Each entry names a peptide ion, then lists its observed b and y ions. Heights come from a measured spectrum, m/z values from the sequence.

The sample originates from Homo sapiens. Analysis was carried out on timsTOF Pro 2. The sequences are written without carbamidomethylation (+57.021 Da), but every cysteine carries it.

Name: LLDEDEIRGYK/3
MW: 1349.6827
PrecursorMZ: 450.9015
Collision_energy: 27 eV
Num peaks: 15
310.176 6 y2+
342.202 12 b3+
367.198 16 y3+
383.216 18 y6++
440.730 35 y7++
505.251 27 y8++
523.299 17 y4+
562.765 100 y9++
619.307 38 y10++
636.383 11 y5+
715.314 19 b6+
765.425 21 y6+
880.452 19 y7+
1009.495 5 y8+
1124.522 14 y9+

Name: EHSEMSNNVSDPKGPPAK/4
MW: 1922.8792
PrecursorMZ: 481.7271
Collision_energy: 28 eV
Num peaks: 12
267.109 36 b2+
347.716 78 y7++
469.277 32 y5+
483.183 53 b4+
498.280 90 y10++
555.301 100 y11++
597.372 28 y6+
614.224 64 b5+
694.425 62 y7+
701.256 44 b6+
896.484 55 y9+
929.342 51 b8+

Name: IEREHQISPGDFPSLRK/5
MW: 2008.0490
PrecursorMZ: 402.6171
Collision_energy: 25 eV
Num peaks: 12
397.201 67 b6++
399.235 28 b3+
416.298 65 y3+
453.743 70 b7++
497.259 47 b8++
503.330 77 y4+
508.780 62 y9++
600.383 100 y5+
665.337 17 b5+
747.451 11 y6+
793.395 21 b6+
919.500 43 y8+

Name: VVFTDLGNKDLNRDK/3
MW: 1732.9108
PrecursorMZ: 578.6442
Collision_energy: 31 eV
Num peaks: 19
323.188 5 y5++
346.213 7 b3+
418.241 5 y3+
530.281 13 y9++
532.284 4 y4+
545.282 8 b10++
586.823 23 y10++
644.336 22 y11++
645.368 10 y5+
694.860 36 y12++
760.395 9 y6+
768.394 100 y13++
817.928 18 y14++
888.490 5 y7+
1002.533 2 y8+
1059.554 6 y9+
1172.638 7 y10+
1287.665 4 y11+
1388.713 1 y12+